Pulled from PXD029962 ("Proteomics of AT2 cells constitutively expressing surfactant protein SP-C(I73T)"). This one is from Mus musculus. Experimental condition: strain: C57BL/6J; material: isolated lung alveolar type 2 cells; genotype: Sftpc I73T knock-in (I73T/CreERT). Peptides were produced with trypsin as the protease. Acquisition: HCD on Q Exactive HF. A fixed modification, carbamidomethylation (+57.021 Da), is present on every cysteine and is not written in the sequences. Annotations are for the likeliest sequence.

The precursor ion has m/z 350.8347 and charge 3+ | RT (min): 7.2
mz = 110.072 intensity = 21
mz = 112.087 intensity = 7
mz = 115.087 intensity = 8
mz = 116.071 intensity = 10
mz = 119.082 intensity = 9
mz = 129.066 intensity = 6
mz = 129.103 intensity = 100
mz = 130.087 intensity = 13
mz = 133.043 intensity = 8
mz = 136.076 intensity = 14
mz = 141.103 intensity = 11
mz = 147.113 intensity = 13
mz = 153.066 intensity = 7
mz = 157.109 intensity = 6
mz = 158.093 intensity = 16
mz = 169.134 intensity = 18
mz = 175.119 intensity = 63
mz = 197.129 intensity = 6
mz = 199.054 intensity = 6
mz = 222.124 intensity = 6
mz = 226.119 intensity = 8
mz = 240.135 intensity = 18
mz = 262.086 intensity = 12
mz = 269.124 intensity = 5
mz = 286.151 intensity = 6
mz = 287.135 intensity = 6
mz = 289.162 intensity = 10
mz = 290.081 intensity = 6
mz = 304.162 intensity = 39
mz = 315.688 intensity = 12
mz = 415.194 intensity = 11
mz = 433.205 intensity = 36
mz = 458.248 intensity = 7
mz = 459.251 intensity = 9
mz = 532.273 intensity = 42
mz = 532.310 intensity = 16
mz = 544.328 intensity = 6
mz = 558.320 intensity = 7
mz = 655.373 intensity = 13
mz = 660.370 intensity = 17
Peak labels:
* 112.087 = immonium R-NH3
* 133.043 = immonium C(cam)
* 157.109 = y1-H2O
* 158.093 = y1-NH3
* 175.119 = y1
* 262.086 = b2
* 286.151 = y2-H2O
* 287.135 = y2-NH3
* 304.162 = y2
* 415.194 = y3-H2O
* 433.205 = y3
* 532.273 = y4
* 660.370 = y5
Candidates:
1. TCEKVEER (0.99)
Elemental formula: C41H71N13O17S
Precursor mass error: +1.1 ppm
Taxon: Mus musculus
Observed mass: 1049.482 Da